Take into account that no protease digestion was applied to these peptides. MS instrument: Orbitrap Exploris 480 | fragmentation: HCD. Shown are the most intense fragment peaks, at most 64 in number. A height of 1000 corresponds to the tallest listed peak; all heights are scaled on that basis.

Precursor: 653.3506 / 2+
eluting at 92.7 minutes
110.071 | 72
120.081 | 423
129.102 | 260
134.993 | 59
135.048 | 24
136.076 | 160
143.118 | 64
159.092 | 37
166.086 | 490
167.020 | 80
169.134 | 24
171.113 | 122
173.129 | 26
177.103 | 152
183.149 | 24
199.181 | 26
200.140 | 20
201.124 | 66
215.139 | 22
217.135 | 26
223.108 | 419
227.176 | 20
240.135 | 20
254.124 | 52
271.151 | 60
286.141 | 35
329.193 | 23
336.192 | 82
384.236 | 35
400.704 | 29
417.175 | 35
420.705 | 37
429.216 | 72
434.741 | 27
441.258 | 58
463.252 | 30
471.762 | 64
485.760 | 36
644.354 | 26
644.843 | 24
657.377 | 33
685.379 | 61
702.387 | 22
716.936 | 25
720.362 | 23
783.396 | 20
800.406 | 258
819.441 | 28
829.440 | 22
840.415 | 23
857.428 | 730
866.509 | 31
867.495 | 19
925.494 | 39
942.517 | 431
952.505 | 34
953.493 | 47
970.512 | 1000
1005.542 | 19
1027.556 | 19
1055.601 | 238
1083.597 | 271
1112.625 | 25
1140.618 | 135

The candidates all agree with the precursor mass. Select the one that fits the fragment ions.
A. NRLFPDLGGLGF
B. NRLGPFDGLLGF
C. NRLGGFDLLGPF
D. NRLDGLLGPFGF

It's B: NRLGPFDGLLGF. Matching the b and y ions to the spectrum gives 9 for A, 15 for B, 5 for C and 6 for D.

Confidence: 99%
Assignments: F immonium (120.081), int LG-CO (143.118), y1 (166.086), int LG (171.113), int LL-CO (199.181), y2 (223.108), int LL (227.176), b2-NH3 (254.124), b2 (271.151), int DGL (286.141), y3 (336.192), b3 (384.236), b7(2+) (400.704), int GPFD (417.175), b8-NH3(2+) (420.705), b8(2+) (429.216), b4 (441.258), b9(2+) (485.760), precursor-NH3(2+) (644.843), b6 (685.379), b7 (800.406), b8 (857.428), a9 (942.517), b9-H2O (952.505), b9-NH3 (953.493), b9 (970.512), a10 (1055.601), b10 (1083.597), a11 (1112.625), b11 (1140.618)